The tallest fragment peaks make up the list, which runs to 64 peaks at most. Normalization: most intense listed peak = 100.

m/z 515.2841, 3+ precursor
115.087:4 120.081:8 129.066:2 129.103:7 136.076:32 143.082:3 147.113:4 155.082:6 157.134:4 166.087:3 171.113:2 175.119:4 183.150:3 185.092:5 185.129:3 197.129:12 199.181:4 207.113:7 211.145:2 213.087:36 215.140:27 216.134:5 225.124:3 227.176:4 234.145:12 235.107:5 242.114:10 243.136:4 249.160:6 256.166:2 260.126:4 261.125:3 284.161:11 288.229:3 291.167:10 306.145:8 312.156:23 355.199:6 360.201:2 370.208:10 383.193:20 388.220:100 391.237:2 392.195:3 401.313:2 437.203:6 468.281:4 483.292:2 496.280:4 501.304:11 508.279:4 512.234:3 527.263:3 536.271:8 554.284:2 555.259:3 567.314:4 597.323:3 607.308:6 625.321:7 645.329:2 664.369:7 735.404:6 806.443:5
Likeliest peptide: ELPDVAIAAYIPGSK
P(correct): 99%
Runners-up: none found
Error: +0.7 ppm
Share of listed intensity explained: 82%
Bond coverage: 11 of 14
Order not shown by the fragments: E1-L2, P3-V5
Fragment assignments: int(AA-CO) = 115.09, y1-H2O = 129.10, imm Y = 136.08, int(AA) = 143.08, y1 = 147.11, int(PG) = 155.08, int(AI-CO) = 157.13, int(VA) = 171.11, int(LP-CO) = 183.15, int(PD-CO) = 185.09, int(AI) = 185.13, int(AY-CO) = 207.11, int(LP) = 211.15, int(PD) = 213.09, a2 = 215.14, y2-H2O = 216.13, b2-H2O = 225.12, y2 = 234.15, int(AY) = 235.11, int(PGS) = 242.11, b2 = 243.14, int(AIA) = 256.17, y3 = 291.17, int(AAY) = 306.15, int(PDV) = 312.16, int(IPGS) = 355.20, y4-H2O = 370.21, int(PDVA) = 383.19, y4 = 388.22, b4-H2O = 437.20, y5-H2O = 483.29, int(PDVAI) = 496.28, y5 = 501.30, b5-H2O = 536.27, b5 = 554.28, int(PDVAIA) = 567.31, a6 = 597.32, b6-H2O = 607.31, b6 = 625.32, y6 = 664.37, y7 = 735.40, y8 = 806.44

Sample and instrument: The peptides come from proteins digested with trypsin. The instrument in this experiment was Q Exactive; ions were fragmented by HCD.